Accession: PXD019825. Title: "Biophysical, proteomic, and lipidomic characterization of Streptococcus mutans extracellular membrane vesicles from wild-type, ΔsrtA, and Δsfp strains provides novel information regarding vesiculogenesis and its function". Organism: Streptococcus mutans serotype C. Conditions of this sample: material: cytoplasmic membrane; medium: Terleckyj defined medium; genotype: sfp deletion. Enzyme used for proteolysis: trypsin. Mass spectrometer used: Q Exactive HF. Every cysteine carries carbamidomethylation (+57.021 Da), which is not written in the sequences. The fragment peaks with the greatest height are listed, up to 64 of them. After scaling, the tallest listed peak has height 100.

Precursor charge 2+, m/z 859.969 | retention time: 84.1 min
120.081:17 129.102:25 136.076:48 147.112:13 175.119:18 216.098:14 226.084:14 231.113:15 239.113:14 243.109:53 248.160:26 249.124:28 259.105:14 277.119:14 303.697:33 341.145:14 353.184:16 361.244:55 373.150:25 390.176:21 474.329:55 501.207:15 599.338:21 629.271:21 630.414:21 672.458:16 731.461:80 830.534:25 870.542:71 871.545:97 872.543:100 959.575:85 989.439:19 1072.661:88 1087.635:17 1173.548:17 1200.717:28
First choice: EFNQQLEVTGVILTK
How sure: 99%
Modified residues: none; Formula: C77H127N19O25; Explained intensity: 57%; Bond coverage: 11 of 14; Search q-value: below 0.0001; Source protein: Signal recognition particle protein (ffh, Q54431); Position in protein: 236-250; Species: Streptococcus mutans; Order taken from the database: E1-F2, N3-Q4, G10-V11
Peak assignments:
ion	m/z
immonium F	120.08
y1-18	129.10
y1	147.11
int(NQ)	243.11
y2	248.16
a2	249.12
b2-18	259.11
b2	277.12
y3	361.24
b3-18	373.15
int(FNQ)	390.18
y4	474.33
b4-18	501.21
b5-18	629.27
y6	630.41
y7	731.46
y8	830.53
y9	959.58
y10	1072.66
y11	1200.72